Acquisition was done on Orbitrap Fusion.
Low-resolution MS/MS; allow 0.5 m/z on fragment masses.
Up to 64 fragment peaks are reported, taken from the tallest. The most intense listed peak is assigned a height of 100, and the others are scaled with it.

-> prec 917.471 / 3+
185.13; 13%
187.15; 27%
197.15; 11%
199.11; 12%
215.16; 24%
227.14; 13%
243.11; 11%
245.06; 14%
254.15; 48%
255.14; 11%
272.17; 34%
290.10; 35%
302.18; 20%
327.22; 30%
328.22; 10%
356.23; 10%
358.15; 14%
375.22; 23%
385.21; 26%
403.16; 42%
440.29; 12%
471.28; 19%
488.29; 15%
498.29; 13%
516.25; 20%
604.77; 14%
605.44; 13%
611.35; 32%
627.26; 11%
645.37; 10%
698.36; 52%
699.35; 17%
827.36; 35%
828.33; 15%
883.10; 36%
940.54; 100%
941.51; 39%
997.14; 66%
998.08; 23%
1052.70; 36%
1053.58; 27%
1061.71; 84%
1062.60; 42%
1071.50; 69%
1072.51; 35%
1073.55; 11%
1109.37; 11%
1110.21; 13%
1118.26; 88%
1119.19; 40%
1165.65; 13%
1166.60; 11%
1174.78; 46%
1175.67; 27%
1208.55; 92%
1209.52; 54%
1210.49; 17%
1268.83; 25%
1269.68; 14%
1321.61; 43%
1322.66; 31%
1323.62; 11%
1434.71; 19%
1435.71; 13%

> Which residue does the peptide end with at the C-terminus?
That is arginine (R).

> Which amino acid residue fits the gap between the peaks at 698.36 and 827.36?
Observed 129.00, residue mass 129.04, matched to glutamate (E).

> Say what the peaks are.
185.13 [y1 +R(+10.01)], 385.21 [y3 +SL], 611.35 [y5 +PE], 698.36 [y6 +S], 827.36 [y7 +E], 1071.50 [y9 +ML], 1208.55 [y10 +H], 604.77 [y10^2], 1321.61 [y11 +L], 1434.71 [y12 +L], 883.10 [y15^2 +NSE], 627.26 [y16^3 +D], 997.14 [y17^2 +I], 1061.71 [y18^2 +E], 1118.26 [y19^2 +L], 1174.78 [y20^2 +L], 1268.83 [y22^2 +GM], 215.16 [b2 +IT], 272.17 [b3 +G], 403.16 [b4 +M], 516.25 [b5 +L], 1165.65 [y20-H2O^2], 197.15 [b2-H2O], 254.15 [b3-H2O], 498.29 [b5-H2O], 1110.21 [b20-H2O^2], 187.15 [a2], 488.29 [a5], 940.54 [y8 or y16^2], 699.35 [y6+i], 828.33 [y7+i], 1072.51 [y9+i], 1209.52 [y10+i], 1322.66 [y11+i], 1435.71 [y12+i]

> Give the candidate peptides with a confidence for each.
ITGMLLEIDNSELLHMLESPESLR(+10.01) (high)

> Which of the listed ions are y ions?
y1, y3, y5, y6, y7, y9, y10, y11, y12, y15, y16, y17, y18, y19, y20 and y22.